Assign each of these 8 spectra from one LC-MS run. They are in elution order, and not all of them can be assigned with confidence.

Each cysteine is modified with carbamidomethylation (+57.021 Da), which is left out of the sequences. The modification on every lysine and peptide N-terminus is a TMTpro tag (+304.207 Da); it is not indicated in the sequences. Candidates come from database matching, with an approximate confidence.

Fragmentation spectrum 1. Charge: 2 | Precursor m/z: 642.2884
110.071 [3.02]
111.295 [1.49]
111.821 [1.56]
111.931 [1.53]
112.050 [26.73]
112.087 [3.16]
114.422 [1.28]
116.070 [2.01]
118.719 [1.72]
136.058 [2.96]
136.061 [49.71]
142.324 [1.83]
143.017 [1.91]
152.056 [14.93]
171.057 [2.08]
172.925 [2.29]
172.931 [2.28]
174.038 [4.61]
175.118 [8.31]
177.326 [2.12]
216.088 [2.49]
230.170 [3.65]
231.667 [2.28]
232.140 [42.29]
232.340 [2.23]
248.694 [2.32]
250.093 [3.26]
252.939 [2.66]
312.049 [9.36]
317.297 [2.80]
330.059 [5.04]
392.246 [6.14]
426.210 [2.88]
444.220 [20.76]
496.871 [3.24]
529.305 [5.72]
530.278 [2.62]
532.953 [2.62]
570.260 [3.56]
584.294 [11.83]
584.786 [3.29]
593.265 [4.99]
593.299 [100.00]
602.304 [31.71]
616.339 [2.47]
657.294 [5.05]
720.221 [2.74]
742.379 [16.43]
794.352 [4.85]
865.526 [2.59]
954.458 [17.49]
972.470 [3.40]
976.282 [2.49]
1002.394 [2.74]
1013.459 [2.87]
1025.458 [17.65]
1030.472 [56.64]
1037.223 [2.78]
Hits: {"SHSGS(ph)PDGR": 0.99}
Calculated monoisotopic mass: 1282.5628 Da; Cleavages seen: 6 of 8; From protein: RNA-binding motif protein, X-linked 2 (Rbmx2, Q8R0F5); Species: Mus musculus; Order not fixed by the main ion series: G4-S5, P6-D7
Ion assignments:
imm. H: 110.071
imm. R-NH3: 112.087
y1+: 175.118
y2+: 232.140
b1+: 392.246
y4-H2O+: 426.210
y4+: 444.220
b2+: 529.305
y6-H3PO4+: 570.260
precursor-H3PO4++: 593.299
b3+: 616.339
y7-H3PO4+: 657.294
b5-H3PO4+: 742.379
y8-H3PO4+: 794.352
b7-H3PO4+: 954.458

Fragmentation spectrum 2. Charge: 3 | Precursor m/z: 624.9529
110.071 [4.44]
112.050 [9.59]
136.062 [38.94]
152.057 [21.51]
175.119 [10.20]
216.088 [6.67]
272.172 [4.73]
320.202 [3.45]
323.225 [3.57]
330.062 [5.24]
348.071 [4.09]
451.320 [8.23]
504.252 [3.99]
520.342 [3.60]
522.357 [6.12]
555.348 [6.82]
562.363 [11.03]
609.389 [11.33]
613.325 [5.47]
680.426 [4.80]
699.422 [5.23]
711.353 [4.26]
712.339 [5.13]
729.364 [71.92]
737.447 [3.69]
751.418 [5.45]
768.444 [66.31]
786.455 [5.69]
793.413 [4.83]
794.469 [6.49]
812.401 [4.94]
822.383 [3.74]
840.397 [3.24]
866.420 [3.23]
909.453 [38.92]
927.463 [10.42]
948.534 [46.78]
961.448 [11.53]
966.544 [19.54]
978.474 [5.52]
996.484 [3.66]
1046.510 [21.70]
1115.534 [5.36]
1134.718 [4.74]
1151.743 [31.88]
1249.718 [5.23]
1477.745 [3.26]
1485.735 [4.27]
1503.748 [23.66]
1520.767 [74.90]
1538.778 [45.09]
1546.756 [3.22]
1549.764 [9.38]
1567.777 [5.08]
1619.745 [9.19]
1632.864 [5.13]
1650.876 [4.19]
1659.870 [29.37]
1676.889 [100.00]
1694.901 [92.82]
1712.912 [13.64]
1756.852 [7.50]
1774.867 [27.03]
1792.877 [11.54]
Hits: {"TRHS(ph)PT(ph)PQQSNR": 0.99}
Calculated monoisotopic mass: 1871.8365 Da; Cleavages seen: 6 of 11; From protein: Serine/arginine repetitive matrix protein 1 (Srrm1, Q52KI8); Species: Mus musculus; Order not fixed by the main ion series: T1-R2, P5-T6, P7-Q8, Q9-N11
Ion assignments:
imm. H: 110.071
y1+: 175.119
y4+: 504.252
b2+: 562.363
b3+: 699.422
y6-H2O+: 711.353
y6-NH3+: 712.339
y6+: 729.364
b4-H3PO4+: 768.444
y7-H3PO4+: 812.401
b4+: 866.420
y8-H3PO4+: 909.453
b6-H3PO4+: 1046.510

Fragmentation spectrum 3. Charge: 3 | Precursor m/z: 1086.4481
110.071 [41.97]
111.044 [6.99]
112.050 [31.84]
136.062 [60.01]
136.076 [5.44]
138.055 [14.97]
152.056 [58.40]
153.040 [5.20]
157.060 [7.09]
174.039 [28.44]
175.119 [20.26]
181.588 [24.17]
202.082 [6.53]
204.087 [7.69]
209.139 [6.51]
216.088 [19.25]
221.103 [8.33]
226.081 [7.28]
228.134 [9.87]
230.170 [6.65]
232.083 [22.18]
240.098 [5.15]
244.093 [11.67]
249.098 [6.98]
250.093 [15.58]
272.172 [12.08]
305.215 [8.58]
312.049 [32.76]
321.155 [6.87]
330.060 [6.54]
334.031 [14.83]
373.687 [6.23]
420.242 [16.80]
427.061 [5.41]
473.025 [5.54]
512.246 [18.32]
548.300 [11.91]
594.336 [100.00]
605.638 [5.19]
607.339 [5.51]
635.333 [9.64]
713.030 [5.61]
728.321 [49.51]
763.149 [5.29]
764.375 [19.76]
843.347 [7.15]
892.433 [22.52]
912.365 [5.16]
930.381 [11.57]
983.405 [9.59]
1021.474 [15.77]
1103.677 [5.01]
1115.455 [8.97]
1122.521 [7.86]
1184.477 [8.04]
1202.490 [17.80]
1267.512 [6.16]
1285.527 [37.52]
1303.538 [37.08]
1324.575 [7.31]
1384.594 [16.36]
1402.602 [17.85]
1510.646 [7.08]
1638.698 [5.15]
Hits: {"DQSEQETSDADQHVT(ph)SNASDSESSYR": 0.65, "DQSEQETSDADQHVTS(ph)NASDSESSYR": 0.30}
Localization is not certain.
Ion assignments (best match):
imm. H: 110.071
imm. Y: 136.076
y1+: 175.119
intact tag: 305.215
y2-NH3+: 321.155
b1+: 420.242
y4+: 512.246
b2+: 548.300
a3+: 607.339
b3+: 635.333
y6+: 728.321
b4+: 764.375
y7+: 843.347
b5+: 892.433
y8-H2O+: 912.365
y8+: 930.381
y9-H2O+: 983.405
b6+: 1021.474
y10+: 1115.455
b7+: 1122.521
y11-H2O+: 1184.477
y11+: 1202.490
y12-H3PO4+: 1285.527
b9+: 1324.575
y13-H3PO4+: 1384.594
b11+: 1510.646
b12+: 1638.698

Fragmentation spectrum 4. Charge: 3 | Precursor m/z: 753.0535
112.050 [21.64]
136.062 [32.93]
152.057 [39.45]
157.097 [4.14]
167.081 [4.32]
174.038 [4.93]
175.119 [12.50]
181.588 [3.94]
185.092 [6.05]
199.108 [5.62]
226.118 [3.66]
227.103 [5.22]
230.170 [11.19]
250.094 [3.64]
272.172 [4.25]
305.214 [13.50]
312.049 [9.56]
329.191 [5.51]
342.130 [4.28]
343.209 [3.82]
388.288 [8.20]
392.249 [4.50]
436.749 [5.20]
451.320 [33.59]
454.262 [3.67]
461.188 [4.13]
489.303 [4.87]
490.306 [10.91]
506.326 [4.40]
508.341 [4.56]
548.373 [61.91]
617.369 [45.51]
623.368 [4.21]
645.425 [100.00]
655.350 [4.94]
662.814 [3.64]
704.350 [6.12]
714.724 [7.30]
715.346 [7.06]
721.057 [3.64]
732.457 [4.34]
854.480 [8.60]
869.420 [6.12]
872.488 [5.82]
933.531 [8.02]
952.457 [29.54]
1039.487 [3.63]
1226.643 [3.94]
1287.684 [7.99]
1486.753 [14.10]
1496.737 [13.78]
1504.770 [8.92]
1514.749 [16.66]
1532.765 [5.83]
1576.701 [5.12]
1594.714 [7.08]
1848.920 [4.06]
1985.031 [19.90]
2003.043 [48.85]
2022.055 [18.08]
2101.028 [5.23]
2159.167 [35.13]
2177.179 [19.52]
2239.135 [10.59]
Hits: {"SRS(ph)PGTPAGEGSGSPPK": 0.98}
Calculated monoisotopic mass: 2256.1397 Da; Cleavages seen: 9 of 16; From protein: Alpha-adducin (Add1, Q9QYC0); Species: Mus musculus; Order not fixed by the main ion series: R2-S3, P4-G5, P7-E10, G11-G13
Ion assignments:
internal-SP-CO: 157.097
internal-SP-H2O: 167.081
internal-SP: 185.092
internal-TP: 199.108
internal-PAG: 226.118
intact tag: 305.214
b1+: 392.249
b6-H3PO4++: 436.749
y1+: 451.320
y2+: 548.373
b3-H3PO4+: 617.369
y3+: 645.425
b10++: 662.814
b3+: 715.346
y4+: 732.457
b5+: 869.420
b6-H3PO4+: 872.488
y7+: 933.531
b6-H2O+: 952.457
b10-H3PO4+: 1226.643
y11+: 1287.684
b14-H3PO4+: 1514.749
b14-H2O+: 1594.714

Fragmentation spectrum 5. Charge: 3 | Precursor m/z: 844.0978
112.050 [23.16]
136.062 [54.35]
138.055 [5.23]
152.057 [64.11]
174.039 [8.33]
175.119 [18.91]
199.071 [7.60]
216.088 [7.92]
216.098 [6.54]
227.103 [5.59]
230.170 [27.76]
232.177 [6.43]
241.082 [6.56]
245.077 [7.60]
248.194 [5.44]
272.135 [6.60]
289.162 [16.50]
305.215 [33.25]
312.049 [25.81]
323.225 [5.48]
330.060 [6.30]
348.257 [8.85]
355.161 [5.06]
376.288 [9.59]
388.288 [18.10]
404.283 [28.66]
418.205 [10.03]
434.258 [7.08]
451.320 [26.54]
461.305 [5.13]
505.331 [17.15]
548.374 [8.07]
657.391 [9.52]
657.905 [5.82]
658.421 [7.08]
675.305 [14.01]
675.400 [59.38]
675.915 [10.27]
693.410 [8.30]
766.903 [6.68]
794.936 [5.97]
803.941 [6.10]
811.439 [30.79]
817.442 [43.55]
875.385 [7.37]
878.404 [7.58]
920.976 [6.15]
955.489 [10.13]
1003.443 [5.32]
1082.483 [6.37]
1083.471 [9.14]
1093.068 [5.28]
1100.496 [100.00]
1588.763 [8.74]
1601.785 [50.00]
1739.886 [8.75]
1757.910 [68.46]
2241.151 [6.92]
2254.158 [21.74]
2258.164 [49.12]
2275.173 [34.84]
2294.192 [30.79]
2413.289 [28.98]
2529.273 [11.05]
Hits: {"VTST(ph)PQKPQAEQEENR": 0.95}
Calculated monoisotopic mass: 2529.2721 Da; Cleavages seen: 11 of 15; From protein: Anaphase-promoting complex subunit 1 (Anapc1, P53995); Species: Mus musculus; Order not fixed by the main ion series: S3-T4, P5-Q6, A10-E11, Q12-E13
Ion assignments:
y1+: 175.119
y2-NH3+: 272.135
y2+: 289.162
intact tag: 305.215
a1+: 376.288
b1+: 404.283
y3+: 418.205
b2+: 505.331
internal-PQK: 658.421
y5+: 675.305
b4-H3PO4+: 675.400
y10++: 766.903
precursor-H3PO4+++: 811.439
y7+: 875.385
y13-H3PO4++: 920.976
y8+: 1003.443
y9-H2O+: 1082.483
y9-NH3+: 1083.471
y9+: 1100.496
y12-H2O+: 1739.886
y12+: 1757.910

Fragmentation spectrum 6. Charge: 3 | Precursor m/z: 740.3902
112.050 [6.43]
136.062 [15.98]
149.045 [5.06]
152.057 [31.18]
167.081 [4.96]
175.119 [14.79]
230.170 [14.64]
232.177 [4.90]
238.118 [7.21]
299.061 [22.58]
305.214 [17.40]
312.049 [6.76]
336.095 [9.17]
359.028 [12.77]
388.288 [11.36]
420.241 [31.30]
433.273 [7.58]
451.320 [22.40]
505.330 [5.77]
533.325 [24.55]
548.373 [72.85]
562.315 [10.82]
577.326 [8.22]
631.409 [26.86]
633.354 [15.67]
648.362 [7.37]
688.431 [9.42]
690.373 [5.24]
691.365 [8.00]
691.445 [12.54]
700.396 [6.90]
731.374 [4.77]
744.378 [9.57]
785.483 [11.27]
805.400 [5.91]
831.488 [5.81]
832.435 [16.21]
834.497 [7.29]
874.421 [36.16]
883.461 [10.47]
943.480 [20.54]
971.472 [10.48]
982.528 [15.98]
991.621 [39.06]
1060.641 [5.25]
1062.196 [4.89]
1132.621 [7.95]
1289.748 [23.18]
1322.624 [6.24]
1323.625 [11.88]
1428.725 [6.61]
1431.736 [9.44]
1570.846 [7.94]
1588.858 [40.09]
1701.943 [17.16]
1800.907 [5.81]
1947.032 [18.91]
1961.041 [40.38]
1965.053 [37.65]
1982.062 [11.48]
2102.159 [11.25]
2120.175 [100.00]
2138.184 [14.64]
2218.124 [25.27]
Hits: {"DIPSDTQS(ph)PVSTKR": 0.90}
Calculated monoisotopic mass: 2218.1492 Da; Cleavages seen: 5 of 13; From protein: Myb-binding protein 1A (Mybbp1a, Q7TPV4); Species: Mus musculus; Order not fixed by the main ion series: P3-D5, T6-S8, P9-K13
Ion assignments:
y1+: 175.119
intact tag: 305.214
b1+: 420.241
a2+: 505.330
b2+: 533.325
y3-NH3+: 691.445
b5+: 832.435
y6+: 991.621
y7-H3PO4+: 1060.641
y9-H3PO4+: 1289.748
y12-H3PO4+: 1588.858
y13-H3PO4+: 1701.943

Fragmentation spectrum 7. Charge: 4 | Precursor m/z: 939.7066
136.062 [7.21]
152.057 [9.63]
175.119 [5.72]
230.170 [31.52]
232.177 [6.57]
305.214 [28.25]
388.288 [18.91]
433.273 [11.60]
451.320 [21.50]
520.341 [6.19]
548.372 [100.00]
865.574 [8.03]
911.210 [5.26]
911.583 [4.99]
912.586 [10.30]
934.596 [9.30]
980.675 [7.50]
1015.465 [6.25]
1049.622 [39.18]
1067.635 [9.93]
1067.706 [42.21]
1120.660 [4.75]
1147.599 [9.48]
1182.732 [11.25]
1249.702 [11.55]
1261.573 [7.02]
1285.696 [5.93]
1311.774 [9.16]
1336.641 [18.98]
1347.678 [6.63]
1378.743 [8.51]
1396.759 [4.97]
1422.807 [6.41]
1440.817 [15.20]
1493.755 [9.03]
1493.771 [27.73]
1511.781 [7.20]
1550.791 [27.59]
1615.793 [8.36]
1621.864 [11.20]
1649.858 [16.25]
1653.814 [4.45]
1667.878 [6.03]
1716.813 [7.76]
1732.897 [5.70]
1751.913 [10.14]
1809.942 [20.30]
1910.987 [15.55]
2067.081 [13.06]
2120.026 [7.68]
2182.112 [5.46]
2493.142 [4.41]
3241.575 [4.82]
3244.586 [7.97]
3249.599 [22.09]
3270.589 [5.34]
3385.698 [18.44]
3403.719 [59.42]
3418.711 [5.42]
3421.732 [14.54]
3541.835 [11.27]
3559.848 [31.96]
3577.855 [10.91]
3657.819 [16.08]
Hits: {"QKS(ph)DAEEDGVTGS(ph)QDEEDSKPK": 0.90, "QKS(ph)DAEEDGVT(ph)GSQDEEDSKPK": 0.05}
Localization is not certain.
Calculated monoisotopic mass: 3754.7970 Da; Cleavages seen: 11 of 21; From protein: Calnexin (Canx, P35564); Species: Mus musculus; Order not fixed by the main ion series: S3-D4, A5-E6, E7-D15
Ion assignments (best match):
intact tag: 305.214
b1+: 433.273
y1+: 451.320
internal-SK: 520.341
y2+: 548.372
b2+: 865.574
b3-H3PO4+: 934.596
y3+: 980.675
b4-H3PO4+: 1049.622
y4+: 1067.706
b5-H3PO4+: 1120.660
b4+: 1147.599
y5+: 1182.732
b6-H3PO4+: 1249.702
y6+: 1311.774
b6+: 1347.678
b7-H3PO4+: 1378.743
y7-H2O+: 1422.807
y7+: 1440.817
b8-H3PO4+: 1493.771
b9-H3PO4+: 1550.791
b10-H3PO4+: 1649.858
y11-H3PO4+: 1809.942
y12-H3PO4+: 1910.987
y14-H3PO4+: 2067.081
y15-H3PO4+: 2182.112

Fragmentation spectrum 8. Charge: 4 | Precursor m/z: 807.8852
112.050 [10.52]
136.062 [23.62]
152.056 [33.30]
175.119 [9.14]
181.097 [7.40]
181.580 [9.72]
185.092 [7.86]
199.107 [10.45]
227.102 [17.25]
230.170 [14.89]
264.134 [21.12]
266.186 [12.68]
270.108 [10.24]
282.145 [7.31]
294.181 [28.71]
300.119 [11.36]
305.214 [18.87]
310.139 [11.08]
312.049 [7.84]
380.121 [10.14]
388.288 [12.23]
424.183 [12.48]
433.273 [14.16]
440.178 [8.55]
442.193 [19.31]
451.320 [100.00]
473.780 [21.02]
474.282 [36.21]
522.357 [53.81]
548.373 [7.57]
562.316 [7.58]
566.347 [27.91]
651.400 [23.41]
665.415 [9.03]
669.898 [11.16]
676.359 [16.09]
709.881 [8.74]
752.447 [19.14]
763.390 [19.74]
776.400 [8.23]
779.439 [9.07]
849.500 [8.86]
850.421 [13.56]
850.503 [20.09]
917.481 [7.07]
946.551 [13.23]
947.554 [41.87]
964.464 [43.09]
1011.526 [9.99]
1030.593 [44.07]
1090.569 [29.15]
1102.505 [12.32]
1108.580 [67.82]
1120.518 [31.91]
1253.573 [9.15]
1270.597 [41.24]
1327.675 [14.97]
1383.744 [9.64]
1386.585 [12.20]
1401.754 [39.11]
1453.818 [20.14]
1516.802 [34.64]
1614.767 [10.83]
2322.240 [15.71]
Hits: {"QENSSNSS(ph)PAPETNPPVPSDGTEAK": 0.70, "QENSSNS(ph)SPAPETNPPVPSDGTEAK": 0.25}
Localization is not certain.
From protein: B-cell CLL/lymphoma 7 protein family member A (Bcl7a, Q9CXE2); Species: Mus musculus
Ion assignments (best match):
internal-PPV: 294.181
internal-PSD: 300.119
intact tag: 305.214
b1+: 433.273
internal-PETN: 442.193
y1+: 451.320
y2+: 522.357
b2+: 562.316
y3+: 651.400
b3+: 676.359
y4+: 752.447
b4+: 763.390
b5+: 850.421
b6+: 964.464
y7+: 1011.526
y8-H2O+: 1090.569
y8+: 1108.580
b8-H3PO4+: 1120.518
y11-H2O+: 1383.744
b10+: 1386.585
y11+: 1401.754
precursor++: 1614.767

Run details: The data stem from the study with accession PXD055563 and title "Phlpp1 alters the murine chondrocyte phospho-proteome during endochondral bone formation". Organism: Mus musculus. The sample: material: chondrocytes; extract: phosphopeptide enriched (Fe-NTA); fraction: 06. Proteins were cut into peptides with trypsin. Run on Orbitrap Fusion Lumos.